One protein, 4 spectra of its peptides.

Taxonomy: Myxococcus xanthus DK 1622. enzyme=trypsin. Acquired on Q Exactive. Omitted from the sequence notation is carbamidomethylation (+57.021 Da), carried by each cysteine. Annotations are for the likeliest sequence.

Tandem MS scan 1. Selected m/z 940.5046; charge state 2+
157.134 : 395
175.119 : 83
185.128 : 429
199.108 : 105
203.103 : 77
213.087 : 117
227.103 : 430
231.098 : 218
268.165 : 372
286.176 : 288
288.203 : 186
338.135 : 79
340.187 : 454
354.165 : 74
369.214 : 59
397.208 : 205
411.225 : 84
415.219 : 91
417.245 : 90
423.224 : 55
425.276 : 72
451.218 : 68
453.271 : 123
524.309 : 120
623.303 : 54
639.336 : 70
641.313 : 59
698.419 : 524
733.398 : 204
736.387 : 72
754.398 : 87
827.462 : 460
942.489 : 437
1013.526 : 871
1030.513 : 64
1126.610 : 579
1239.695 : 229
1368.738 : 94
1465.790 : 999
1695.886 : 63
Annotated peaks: [(1465.79, "y13+"), (1013.53, "y9+"), (1126.61, "y10+"), (698.42, "y6+"), (827.46, "y7+"), (340.19, "PEL internal"), (942.49, "y8+"), (227.10, "EP internal"), (185.13, "b2+"), (157.13, "a2+"), (268.17, "b3-H2O+"), (286.18, "b3+"), (1239.70, "y11+"), (231.10, "TE internal"), (397.21, "b4-H2O+"), (733.40, "y13++"), (288.20, "y2+"), (453.27, "PELL internal"), (524.31, "PELLA internal"), (213.09, "TE-H2O internal"), (199.11, "EP-CO internal"), (1368.74, "y12+"), (415.22, "b4+"), (417.25, "y3+"), (754.40, "b7+"), (411.23, "EPAL internal"), (175.12, "y1+"), (203.10, "TE-CO internal"), (736.39, "b7-H2O+"), (639.34, "PELLAD internal"), (1695.89, "y15+"), (641.31, "b6+"), (623.30, "b6-H2O+")]
Peptide: AITEPELLADEPALELR
P(correct): 99%

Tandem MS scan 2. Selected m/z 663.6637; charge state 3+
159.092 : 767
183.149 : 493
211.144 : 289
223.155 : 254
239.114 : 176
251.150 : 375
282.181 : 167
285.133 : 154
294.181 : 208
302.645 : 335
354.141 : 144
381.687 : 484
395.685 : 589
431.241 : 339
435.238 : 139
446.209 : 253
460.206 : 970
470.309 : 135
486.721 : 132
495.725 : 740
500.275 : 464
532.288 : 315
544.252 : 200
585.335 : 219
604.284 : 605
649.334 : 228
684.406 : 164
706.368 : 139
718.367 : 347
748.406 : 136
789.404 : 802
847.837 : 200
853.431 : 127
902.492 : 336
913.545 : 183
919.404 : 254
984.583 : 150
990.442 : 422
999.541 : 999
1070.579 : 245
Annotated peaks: [(999.54, "y8+"), (460.21, "b7++"), (789.40, "y6+"), (159.09, "imm. W"), (495.73, "b8++"), (604.28, "b5+"), (395.69, "b6++"), (183.15, "PL-CO internal"), (500.28, "y8++"), (990.44, "b8+"), (251.15, "b2+"), (718.37, "y5+"), (431.24, "y3+"), (902.49, "y7+"), (302.65, "b5++"), (532.29, "y4+"), (211.14, "PL internal"), (223.16, "a2+"), (919.40, "b7+"), (1070.58, "y9+"), (294.18, "y2+"), (544.25, "b9++"), (239.11, "TH internal"), (282.18, "APL internal"), (285.13, "HF internal"), (354.14, "THD internal"), (706.37, "PLAWTH internal"), (486.72, "b8-H2O++")]
Peptide: HLTHDWEAPLAWTHFK
P(correct): 99%

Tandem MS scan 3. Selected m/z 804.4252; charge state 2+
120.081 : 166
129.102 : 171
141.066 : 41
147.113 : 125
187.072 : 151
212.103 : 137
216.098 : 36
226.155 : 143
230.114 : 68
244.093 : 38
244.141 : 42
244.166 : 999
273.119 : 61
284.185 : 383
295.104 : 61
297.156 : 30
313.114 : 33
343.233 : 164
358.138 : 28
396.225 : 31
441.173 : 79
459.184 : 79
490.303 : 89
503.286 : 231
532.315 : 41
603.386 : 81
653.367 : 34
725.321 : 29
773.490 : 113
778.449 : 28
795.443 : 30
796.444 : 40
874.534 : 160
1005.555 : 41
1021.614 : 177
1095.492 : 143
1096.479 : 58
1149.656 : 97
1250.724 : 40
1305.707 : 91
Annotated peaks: [(244.17, "y2+"), (1021.61, "y9+"), (129.10, "y1-H2O+"), (120.08, "imm. F"), (343.23, "y3+"), (874.53, "y8+"), (187.07, "b2+"), (226.16, "y2-H2O+"), (212.10, "TQ-H2O internal"), (147.11, "y1+"), (773.49, "y7+"), (1149.66, "y10+"), (490.30, "y4+"), (603.39, "y5+"), (459.18, "b5+"), (441.17, "b5-H2O+"), (230.11, "TQ internal"), (273.12, "GNT internal"), (1250.72, "y11+"), (244.09, "b3+"), (216.10, "a3+"), (358.14, "b4+")]
Peptide: ADGNTQFTGLLFVPK
P(correct): 99%

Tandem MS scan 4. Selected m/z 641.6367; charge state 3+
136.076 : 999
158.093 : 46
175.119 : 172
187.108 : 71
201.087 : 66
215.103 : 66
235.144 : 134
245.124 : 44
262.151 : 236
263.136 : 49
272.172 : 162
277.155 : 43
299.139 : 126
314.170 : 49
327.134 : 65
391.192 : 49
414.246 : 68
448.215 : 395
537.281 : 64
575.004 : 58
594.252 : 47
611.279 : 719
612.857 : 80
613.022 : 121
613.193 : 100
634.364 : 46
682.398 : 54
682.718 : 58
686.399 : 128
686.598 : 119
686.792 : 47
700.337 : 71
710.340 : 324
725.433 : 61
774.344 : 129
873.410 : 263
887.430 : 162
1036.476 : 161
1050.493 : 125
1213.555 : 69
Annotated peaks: [(136.08, "imm. Y"), (611.28, "y5+"), (448.22, "y4+"), (710.34, "y6+"), (873.41, "y7+"), (262.15, "y2+"), (175.12, "y1+"), (887.43, "b8+"), (1036.48, "y8+"), (774.34, "b7+"), (299.14, "YY-CO internal"), (1050.49, "b9+"), (1213.56, "b10+"), (201.09, "EA internal"), (327.13, "YY internal"), (391.19, "y3+"), (314.17, "EAI internal"), (594.25, "y5-NH3+"), (158.09, "y1-NH3+"), (245.12, "y2-NH3+"), (277.16, "IY internal")]
Peptide: MKEGQEAIYYVYGESR
P(correct): 99%

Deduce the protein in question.
Chaperone protein HtpG (htpG, Q1CZI7).

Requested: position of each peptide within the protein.
AITEPELLADEPALELR (55-71), HLTHDWEAPLAWTHFK (261-276), ADGNTQFTGLLFVPK (277-291), MKEGQEAIYYVYGESR (428-443).

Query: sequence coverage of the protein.
64 of 654 amino acid residues (10%).